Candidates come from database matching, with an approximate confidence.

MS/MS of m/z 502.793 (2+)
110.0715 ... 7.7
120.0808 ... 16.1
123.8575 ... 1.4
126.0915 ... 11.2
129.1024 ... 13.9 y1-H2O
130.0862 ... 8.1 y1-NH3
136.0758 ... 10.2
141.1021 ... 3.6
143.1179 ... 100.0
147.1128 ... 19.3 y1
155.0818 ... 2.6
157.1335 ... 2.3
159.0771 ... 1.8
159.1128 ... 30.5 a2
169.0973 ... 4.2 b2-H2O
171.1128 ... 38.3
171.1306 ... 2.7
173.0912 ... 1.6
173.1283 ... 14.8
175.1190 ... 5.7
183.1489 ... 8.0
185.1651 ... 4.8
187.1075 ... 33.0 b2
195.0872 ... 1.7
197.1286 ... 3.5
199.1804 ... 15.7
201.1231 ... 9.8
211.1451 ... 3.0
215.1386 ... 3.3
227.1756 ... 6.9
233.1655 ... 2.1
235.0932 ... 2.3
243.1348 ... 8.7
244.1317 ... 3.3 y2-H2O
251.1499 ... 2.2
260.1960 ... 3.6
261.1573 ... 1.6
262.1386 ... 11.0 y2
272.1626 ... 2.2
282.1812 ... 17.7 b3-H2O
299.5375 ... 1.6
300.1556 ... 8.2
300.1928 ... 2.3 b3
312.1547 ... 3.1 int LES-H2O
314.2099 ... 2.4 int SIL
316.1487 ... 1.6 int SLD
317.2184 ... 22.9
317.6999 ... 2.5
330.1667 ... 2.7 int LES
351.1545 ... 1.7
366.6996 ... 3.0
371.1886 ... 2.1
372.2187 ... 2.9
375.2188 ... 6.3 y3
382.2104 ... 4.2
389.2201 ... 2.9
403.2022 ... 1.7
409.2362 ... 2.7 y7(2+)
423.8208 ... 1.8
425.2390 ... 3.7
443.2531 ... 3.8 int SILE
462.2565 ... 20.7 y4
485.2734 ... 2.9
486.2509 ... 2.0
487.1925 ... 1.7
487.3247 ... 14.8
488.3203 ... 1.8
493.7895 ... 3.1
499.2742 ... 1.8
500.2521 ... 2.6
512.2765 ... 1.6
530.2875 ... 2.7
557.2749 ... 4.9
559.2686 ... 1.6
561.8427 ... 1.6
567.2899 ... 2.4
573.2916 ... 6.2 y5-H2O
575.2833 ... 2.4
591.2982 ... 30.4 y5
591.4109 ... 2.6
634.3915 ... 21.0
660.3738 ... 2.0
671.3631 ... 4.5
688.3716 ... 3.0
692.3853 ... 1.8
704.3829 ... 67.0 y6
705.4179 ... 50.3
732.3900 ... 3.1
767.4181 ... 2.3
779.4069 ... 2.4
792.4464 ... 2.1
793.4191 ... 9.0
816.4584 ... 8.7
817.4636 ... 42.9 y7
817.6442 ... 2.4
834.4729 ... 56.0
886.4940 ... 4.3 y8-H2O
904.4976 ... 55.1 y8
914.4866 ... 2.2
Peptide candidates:
  VSILESLDK at M+1 (probable)
  GLEANIFLK (unlikely)
Different peptides fit this precursor.
PTMs: none | Share of listed intensity explained: 40% | Backbone bonds with an ion: 8 of 8 | Precursor neutral mass: 1003.571 Da (M+1 peak)

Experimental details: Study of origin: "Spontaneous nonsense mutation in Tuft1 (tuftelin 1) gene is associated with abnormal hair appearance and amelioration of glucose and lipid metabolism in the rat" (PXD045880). The sample was sourced from Rattus norvegicus. The proteins underwent trypsin digestion. How were the spectra acquired? On Orbitrap Exploris 480, using HCD.